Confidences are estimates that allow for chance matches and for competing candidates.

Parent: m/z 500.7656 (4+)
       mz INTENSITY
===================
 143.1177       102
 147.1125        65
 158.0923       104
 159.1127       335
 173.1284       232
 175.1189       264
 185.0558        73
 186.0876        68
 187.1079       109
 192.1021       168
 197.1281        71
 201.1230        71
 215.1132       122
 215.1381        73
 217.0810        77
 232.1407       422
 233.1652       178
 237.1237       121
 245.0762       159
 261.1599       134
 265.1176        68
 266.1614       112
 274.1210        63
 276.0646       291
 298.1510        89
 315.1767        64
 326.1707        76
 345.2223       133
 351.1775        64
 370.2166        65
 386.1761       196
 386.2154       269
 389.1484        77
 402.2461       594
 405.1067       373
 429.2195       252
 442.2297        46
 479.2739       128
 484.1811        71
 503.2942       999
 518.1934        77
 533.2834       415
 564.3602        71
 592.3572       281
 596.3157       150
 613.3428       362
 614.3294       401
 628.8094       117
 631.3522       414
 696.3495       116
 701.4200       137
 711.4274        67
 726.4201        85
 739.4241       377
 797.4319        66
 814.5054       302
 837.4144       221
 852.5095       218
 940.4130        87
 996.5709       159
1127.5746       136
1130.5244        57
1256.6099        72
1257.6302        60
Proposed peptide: KHNVLFIC(+57.02)DEIQTGIGR
Certainty: 0.99
Mods: carbamidomethylation on C8 | Error: +1.2 ppm | Matched intensity: 62% | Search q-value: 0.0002 | Source protein: Ornithine aminotransferase (BJF96_g1823, A0A2J8F4Y4) | Protein positions: 249-265 | Neutral mass: 1999.033 Da | Residues whose order the peaks leave open: K1-H2, N3-V4, C8-D9
Marked peaks:
| m/z | ion |
|---|---|
| 175.1189 | y1+ |
| 232.1407 | y2+ |
| 345.2223 | y3+ |
| 402.2461 | y4+ |
| 503.2942 | y5+ |
| 631.3522 | y6+ |
| 266.1614 | b2+ |
| 479.2739 | b4+ |
| 592.3572 | b5+ |
| 739.4241 | b6+ |
| 370.2166 | b6++ |
| 852.5095 | b7+ |
| 1127.5746 | b9+ |
| 1256.6099 | b10+ |
| 628.8094 | b10++ |
| 158.0923 | y1-NH3+ |
| 215.1132 | y2-NH3+ |
| 613.3428 | y6-H2O+ |
| 614.3294 | y6-NH3+ |
| 726.4201 | y7-H2O+ |
| 1130.5244 | y10-H2O+ |
| 564.3602 | a5+ |
| 711.4274 | a6+ |
| 217.0810 | int DE-CO |
| 233.1652 | int LF-CO |
| 245.0762 | int DE |
| 261.1599 | int LF |
| 274.1210 | int IC(+57.02) |
| 276.0646 | int C(+57.02)D |
| 351.1775 | int HNV |
| 389.1484 | int IC(+57.02)D |
| 405.1067 | int C(+57.02)DE |
| 518.1934 | int IC(+57.02)DE |

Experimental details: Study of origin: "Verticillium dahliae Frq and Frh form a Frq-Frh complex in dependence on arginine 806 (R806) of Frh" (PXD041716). The sample is from Verticillium dahliae JR2. Experimental condition: strain: JR2; material: mycelium; medium: simulated xylem medium; time: 2 days; extract: GFP pull-down eluate. The digestion used trypsin. The spectra were recorded on Q Exactive HF. Where isotope peaks gave a fragment's charge, it was converted to its singly charged m/z.